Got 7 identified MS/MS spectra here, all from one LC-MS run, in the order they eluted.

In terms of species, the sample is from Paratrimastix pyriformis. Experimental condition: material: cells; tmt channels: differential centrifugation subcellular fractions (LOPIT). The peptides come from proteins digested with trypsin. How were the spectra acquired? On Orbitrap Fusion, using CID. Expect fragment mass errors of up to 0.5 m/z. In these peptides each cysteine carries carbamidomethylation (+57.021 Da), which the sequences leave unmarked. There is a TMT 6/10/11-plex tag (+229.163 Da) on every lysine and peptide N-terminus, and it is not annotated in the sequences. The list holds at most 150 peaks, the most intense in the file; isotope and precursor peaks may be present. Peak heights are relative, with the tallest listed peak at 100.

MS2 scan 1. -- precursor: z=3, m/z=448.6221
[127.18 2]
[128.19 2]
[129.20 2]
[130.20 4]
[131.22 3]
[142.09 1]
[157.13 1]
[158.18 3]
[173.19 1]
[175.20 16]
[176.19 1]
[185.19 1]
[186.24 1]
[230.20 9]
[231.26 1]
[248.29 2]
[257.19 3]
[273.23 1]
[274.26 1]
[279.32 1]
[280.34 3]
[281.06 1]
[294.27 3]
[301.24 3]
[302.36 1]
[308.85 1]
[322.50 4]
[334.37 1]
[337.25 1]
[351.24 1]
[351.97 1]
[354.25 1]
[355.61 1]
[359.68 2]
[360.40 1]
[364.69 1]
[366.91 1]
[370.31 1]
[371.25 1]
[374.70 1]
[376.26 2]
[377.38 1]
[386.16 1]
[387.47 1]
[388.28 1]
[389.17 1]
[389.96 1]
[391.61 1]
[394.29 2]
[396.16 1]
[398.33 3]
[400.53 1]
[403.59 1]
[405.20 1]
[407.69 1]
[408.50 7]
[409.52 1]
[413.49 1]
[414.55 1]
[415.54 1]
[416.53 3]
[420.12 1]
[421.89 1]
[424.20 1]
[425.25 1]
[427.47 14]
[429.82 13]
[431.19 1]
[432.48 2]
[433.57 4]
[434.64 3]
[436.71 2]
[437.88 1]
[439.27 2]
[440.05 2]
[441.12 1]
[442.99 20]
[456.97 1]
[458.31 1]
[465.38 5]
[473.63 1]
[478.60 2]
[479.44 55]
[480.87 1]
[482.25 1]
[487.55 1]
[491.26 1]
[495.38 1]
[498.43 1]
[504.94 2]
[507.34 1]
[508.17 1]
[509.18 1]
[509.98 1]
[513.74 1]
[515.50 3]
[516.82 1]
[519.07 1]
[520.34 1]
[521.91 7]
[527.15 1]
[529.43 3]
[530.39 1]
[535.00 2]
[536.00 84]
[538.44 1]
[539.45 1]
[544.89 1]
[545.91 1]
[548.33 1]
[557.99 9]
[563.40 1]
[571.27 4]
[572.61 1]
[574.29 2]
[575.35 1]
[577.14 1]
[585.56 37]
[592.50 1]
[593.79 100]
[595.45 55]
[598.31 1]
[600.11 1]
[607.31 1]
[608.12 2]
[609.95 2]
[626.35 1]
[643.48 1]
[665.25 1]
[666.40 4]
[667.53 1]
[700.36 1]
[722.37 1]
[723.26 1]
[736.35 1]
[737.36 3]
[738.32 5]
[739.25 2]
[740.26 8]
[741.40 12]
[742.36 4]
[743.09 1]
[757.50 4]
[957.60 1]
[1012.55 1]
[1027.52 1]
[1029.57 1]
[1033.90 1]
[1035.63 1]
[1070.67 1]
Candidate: KGGNAALVR, confident
Formula: C53[13C]8H108N16[15N]2O15; Error: -0.4 ppm; Matched intensity: 38%
Annotation: y1 +R 175.20, y5 529.43, y8 +GGN 757.50, b1++ +K 294.27, b4++ +GGN 408.50, b6++ +AA 479.44, b7++ +L 536.00, b8++ +V 585.56, y1-NH3 158.18, y2-NH3 257.19, y8-NH3 740.26, prec-H2O+++ 442.99, y5 iso1 530.39

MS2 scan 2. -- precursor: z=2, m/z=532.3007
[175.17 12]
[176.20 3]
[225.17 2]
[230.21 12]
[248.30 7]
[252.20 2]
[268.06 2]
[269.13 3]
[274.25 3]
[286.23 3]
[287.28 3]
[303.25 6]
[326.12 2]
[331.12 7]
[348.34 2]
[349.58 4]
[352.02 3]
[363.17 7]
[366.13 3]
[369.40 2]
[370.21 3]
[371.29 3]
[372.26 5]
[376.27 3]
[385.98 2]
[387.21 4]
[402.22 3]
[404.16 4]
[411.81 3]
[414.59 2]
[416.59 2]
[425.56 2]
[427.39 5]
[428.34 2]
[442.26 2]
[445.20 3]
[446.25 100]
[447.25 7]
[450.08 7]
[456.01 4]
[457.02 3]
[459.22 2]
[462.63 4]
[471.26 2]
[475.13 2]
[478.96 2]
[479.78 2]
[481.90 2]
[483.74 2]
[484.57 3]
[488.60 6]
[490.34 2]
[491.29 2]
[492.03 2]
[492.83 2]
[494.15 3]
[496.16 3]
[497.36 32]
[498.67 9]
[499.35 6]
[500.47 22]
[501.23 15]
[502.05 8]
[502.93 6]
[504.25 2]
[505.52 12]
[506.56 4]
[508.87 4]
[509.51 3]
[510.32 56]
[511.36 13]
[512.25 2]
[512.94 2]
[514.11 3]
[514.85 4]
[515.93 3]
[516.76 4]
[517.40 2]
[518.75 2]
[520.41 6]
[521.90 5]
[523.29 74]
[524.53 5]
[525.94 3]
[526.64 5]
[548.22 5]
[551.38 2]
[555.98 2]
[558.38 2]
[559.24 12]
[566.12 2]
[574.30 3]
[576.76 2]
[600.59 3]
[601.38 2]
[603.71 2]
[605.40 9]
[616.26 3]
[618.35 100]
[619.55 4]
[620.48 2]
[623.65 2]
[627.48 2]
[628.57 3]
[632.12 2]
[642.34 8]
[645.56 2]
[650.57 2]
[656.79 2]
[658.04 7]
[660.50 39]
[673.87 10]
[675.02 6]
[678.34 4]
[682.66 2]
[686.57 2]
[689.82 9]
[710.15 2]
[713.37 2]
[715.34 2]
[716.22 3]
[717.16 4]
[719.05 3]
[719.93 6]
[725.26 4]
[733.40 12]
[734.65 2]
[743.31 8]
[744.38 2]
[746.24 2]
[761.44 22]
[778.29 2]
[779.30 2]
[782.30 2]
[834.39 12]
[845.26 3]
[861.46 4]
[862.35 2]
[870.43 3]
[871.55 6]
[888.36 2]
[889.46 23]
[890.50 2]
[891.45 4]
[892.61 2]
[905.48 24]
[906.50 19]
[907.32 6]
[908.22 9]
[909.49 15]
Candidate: TDLTTQR, confident
Formula: C41[13C]4H79N12[15N]O16; Error: -0.4 ppm; Matched intensity: 39%
Annotation: y1 +R 175.17, y3 +TQ 404.16, y5 +LT 618.35, y6 +D 733.40, b2 +TD 446.25, b3 +L 559.24, b4 +T 660.50, b5 +T 761.44, b6 +Q 889.46, y3-NH3 387.21, y6-H2O 715.34, b4-H2O 642.34, prec-H2O++ 523.29, b2 iso1 447.25, b6 iso1 890.50

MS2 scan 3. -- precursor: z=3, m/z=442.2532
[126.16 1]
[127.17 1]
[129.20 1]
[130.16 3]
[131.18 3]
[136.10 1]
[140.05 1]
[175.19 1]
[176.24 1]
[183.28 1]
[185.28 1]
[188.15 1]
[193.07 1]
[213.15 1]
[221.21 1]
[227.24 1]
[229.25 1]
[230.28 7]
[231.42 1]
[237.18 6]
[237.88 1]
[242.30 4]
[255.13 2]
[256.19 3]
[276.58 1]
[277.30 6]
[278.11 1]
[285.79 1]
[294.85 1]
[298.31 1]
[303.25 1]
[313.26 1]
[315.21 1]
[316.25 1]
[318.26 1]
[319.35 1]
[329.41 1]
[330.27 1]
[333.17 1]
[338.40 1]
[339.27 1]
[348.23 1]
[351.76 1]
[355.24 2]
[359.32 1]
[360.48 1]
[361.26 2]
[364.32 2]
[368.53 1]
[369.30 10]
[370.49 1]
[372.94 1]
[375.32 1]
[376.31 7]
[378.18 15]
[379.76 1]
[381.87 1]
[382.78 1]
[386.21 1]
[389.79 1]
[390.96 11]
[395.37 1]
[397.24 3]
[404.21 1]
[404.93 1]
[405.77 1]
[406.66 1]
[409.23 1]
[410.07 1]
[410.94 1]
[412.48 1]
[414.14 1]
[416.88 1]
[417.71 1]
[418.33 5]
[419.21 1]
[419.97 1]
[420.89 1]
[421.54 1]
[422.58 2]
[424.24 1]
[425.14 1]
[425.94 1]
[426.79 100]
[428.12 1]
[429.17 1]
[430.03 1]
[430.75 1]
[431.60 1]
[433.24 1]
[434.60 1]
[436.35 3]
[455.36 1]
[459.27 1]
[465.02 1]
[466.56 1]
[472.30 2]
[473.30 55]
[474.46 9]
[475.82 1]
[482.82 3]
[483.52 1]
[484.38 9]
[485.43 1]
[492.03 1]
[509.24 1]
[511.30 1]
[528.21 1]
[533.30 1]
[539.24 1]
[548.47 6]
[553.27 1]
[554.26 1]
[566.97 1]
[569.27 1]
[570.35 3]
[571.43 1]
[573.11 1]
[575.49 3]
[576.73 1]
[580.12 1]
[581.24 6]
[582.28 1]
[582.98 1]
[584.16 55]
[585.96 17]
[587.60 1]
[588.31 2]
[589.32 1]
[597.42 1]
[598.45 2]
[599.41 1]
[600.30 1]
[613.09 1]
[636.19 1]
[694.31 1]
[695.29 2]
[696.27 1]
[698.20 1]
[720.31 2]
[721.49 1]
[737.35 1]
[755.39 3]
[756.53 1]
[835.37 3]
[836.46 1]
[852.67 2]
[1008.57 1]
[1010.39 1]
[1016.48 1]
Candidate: MGYRDPK, confident
Formula: C53[13C]8H99N13[15N]2O15S; Error: +0.2 ppm; Matched intensity: 49%
Annotation: y1 +K 376.31, y2 +P 473.30, y2++ 237.18, y3 +D 588.31, y6++ +GYR 482.82, b2 +MG 418.33, b3 +Y 581.24, b4++ +R 369.30, b5++ +D 426.79, y3-H2O 570.35, b5-NH3 835.37, prec-H2O+++ 436.35, b2 iso1 419.21, y2 iso1 474.46, y3-H2O iso1 571.43, b3 iso1 582.28, y3 iso1 589.32, b5-NH3 iso1 836.46

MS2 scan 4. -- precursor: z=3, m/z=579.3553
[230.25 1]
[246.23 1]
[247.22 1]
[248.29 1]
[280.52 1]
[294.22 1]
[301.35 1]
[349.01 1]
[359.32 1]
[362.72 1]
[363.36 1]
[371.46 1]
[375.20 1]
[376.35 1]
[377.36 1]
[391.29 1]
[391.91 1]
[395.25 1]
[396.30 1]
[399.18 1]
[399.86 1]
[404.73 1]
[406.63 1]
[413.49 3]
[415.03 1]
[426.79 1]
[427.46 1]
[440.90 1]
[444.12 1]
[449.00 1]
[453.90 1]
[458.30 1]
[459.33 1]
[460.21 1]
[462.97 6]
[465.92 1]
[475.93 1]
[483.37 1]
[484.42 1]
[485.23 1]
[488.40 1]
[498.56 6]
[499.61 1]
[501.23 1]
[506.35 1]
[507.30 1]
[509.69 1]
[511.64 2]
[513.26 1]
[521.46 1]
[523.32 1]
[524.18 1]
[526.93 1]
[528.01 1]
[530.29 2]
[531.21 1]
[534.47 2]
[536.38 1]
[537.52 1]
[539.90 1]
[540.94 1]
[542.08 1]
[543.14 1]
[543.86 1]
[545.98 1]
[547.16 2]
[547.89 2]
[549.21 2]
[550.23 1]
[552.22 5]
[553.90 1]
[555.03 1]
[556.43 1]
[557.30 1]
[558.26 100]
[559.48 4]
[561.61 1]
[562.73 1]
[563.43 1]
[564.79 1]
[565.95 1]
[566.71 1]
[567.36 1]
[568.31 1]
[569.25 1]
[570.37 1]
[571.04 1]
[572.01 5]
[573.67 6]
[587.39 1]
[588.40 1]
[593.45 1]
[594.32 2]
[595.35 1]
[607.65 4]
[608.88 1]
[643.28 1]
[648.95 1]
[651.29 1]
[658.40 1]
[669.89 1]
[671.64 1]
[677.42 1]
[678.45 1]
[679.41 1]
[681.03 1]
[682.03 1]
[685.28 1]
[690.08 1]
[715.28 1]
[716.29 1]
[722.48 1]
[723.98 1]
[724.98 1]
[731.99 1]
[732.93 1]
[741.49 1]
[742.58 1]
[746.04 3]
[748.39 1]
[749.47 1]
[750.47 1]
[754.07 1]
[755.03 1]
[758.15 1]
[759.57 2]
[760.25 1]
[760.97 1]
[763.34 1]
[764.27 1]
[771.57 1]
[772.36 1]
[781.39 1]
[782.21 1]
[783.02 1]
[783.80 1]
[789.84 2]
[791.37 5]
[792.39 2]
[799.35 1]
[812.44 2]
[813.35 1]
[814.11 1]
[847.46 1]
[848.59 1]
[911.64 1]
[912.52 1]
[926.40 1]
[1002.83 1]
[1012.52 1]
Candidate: KHTVAFAM[Oxidation]K, confident
Formula: C71[13C]12H137N16[15N]3O18S; Error: +1.0 ppm; Matched intensity: 12%
Annotation: y5 812.44, b3++ +KHT 413.49, b4++ +V 462.97, b6++ +AF 572.01, b7++ +A 607.65, prec-H2O+++ 573.67, y5 iso1 813.35

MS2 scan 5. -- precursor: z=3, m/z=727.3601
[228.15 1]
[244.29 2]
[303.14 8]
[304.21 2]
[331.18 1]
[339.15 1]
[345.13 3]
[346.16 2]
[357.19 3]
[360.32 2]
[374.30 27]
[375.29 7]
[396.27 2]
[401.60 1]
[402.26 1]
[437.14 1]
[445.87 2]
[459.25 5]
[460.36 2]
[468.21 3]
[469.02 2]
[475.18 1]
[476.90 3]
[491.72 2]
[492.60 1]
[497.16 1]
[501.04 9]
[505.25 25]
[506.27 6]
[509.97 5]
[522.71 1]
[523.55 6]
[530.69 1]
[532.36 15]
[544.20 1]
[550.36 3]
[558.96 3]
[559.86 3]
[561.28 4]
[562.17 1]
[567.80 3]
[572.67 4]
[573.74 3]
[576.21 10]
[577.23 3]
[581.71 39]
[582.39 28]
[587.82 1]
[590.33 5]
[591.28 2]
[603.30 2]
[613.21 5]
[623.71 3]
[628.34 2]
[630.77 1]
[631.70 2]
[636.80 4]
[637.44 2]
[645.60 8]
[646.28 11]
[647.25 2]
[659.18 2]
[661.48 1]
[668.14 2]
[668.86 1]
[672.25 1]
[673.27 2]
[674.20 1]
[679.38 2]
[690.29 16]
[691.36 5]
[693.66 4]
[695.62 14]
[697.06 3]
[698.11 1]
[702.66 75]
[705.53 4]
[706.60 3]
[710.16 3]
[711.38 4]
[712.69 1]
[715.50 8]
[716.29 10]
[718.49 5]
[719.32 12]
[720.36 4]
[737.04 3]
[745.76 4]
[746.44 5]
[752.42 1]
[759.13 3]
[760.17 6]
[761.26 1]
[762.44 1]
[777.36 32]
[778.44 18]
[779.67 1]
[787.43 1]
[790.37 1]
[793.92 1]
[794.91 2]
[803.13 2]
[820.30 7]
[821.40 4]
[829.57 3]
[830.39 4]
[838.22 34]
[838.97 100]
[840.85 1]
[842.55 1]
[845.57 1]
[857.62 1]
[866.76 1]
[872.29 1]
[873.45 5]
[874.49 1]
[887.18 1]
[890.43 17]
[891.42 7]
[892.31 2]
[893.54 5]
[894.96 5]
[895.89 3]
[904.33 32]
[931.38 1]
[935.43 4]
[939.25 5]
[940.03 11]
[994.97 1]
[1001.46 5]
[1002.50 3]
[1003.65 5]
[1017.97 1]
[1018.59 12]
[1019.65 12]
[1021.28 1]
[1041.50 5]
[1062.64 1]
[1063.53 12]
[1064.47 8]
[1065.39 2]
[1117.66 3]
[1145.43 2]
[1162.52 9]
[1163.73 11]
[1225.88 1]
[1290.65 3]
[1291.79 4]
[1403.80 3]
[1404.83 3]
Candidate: TQMETDQVQLSNAMAQR, confident
Formula: C85[13C]4H151N26[15N]O32S2; Error: +0.9 ppm; Matched intensity: 51%
Annotation: y2 +QR 303.14, y3 +A 374.30, y4 +M 505.25, y5 +A 576.21, y6 +N 690.29, y7 +S 777.36, y8 +L 890.43, y8++ 445.87, y9 +Q 1018.59, y10 +V 1117.66, b2 +TQ 459.25, b3 +M 590.33, b4 +E 719.32, b5 +T 820.30, b6 +D 935.43, b7 +Q 1063.53, b7++ 532.36, b8 +V 1162.52, b8++ 581.71, b9 +Q 1290.65, b9++ 646.28, b10 +L 1403.80, b10++ 702.66, b13++ +SNA 838.22, b14++ +M 904.33, y3-NH3 357.19, y6-NH3 673.27, y3 iso1 375.29, b2 iso1 460.36, y4 iso1 506.27, y5 iso1 577.23, b3 iso1 591.28, b4 iso1 720.36, y7 iso1 778.44, b5 iso1 821.40, y8 iso1 891.42, b7 iso1 1064.47

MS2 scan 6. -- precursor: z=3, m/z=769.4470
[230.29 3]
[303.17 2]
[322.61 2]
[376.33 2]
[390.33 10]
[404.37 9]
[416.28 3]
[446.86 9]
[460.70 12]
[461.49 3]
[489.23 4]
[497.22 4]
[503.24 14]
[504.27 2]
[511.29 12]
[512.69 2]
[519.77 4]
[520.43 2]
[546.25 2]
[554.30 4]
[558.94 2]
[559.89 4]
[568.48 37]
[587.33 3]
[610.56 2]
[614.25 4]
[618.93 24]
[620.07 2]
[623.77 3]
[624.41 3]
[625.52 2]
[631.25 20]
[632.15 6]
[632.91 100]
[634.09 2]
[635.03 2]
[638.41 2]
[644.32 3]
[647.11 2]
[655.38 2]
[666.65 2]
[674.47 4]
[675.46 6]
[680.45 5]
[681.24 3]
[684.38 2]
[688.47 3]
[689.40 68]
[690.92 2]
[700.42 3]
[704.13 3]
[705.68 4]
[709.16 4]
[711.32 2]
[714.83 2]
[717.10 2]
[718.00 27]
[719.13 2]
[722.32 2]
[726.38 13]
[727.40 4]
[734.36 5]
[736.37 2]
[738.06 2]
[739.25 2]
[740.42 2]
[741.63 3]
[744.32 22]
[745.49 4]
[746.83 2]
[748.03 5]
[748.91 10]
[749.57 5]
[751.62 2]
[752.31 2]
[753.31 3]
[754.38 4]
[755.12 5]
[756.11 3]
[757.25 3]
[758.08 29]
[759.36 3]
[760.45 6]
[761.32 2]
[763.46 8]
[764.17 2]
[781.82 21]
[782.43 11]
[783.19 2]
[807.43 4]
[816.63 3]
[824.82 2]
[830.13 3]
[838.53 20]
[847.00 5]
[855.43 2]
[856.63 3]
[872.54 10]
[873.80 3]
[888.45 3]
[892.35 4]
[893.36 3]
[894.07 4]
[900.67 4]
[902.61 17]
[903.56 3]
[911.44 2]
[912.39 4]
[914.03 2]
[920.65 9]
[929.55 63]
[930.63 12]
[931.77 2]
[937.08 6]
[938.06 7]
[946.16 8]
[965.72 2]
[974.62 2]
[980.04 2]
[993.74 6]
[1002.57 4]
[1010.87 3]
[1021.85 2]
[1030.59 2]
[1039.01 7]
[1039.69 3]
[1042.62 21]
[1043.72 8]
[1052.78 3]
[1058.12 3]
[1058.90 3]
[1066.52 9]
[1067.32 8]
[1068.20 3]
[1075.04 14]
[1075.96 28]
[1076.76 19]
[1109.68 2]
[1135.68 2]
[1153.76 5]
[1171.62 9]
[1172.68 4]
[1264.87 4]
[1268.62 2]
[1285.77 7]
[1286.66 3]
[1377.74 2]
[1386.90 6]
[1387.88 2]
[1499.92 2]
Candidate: KGYLTNELGQLQSLQR, confident
Formula: C96[13C]8H174N26[15N]2O30; Error: +1.4 ppm; Matched intensity: 55%
Annotation: y2 +QR 303.17, y3 +L 416.28, y4 +S 503.24, y5 +Q 631.25, y6 +L 744.32, y7 +Q 872.54, y8 +G 929.55, y9 +L 1042.62, y10 +E 1171.62, y11 +N 1285.77, b1 +K 587.33, b2 +G 644.32, b3 +Y 807.43, b3++ 404.37, b4 +L 920.65, b4++ 460.70, b5++ +T 511.29, b6++ +N 568.48, b7 +E 1264.87, b7++ 632.91, b8 +L 1377.74, b8++ 689.40, b9++ +G 718.00, b10++ +Q 781.82, b11++ +L 838.53, b13++ +QS 946.16, b15++ +LQ 1066.52, y6-H2O 726.38, b12++ or b4-H2O 902.61, y4 iso1 504.27, y5 iso1 632.15, y6 iso1 745.49, y8 iso1 930.63, y9 iso1 1043.72, y10 iso1 1172.68, y11 iso1 1286.66

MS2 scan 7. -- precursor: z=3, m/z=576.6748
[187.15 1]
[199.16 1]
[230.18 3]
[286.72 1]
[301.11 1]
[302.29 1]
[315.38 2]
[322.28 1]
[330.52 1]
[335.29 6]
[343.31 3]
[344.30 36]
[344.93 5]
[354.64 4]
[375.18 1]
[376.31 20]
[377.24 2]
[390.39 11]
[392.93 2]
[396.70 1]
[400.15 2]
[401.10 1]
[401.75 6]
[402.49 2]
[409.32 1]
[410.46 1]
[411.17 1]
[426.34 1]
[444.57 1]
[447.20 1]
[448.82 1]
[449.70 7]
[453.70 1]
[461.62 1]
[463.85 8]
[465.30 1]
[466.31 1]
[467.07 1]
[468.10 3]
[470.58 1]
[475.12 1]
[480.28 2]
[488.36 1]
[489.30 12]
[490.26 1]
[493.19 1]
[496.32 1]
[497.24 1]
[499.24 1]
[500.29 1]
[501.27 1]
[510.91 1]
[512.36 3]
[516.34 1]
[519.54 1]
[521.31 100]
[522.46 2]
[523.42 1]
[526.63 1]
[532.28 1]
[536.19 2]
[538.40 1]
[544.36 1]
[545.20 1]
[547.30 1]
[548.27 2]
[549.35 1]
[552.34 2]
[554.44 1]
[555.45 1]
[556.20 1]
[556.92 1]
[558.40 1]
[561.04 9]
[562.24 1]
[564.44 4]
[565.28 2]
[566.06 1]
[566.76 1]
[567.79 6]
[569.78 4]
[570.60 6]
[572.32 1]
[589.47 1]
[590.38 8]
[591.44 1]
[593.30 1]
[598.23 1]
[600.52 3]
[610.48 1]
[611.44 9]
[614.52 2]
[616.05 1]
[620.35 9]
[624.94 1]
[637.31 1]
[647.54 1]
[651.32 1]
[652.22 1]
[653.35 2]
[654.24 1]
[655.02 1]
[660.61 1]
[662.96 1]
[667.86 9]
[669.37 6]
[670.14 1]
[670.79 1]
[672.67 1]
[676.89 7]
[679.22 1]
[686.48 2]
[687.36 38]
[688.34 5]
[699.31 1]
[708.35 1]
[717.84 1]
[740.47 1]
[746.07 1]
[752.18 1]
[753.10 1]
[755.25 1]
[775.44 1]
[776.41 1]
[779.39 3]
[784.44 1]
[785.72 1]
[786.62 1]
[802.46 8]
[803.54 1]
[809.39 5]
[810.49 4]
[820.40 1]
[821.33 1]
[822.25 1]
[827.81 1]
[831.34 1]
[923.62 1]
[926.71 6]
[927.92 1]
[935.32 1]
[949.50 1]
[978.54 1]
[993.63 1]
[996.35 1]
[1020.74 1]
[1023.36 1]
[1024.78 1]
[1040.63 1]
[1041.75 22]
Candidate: IHIDAFDPTLK, confident
Formula: C75[13C]8H132N16[15N]2O21; Error: +0.1 ppm; Matched intensity: 70%
Annotation: y1 +K 376.31, y2 +L 489.30, y3 +T 590.38, y4 +P 687.36, y4++ 344.30, y5 +D 802.46, y5++ 401.75, b1 +I 343.31, b2 +H 480.28, b4++ +ID 354.64, b5 +A 779.39, b5++ 390.39, b6++ +F 463.85, b7 +D 1041.75, b7++ 521.31, b8++ +P 569.78, b9++ +T 620.35, b10++ +L 676.89, y4-H2O 669.37, b7-H2O++ 512.36, b8-H2O++ 561.04, b9-H2O++ 611.44, b10-H2O++ 667.86, y1 iso1 377.24, y2 iso1 490.26, y3 iso1 591.44, y4 iso1 688.34, y5 iso1 803.54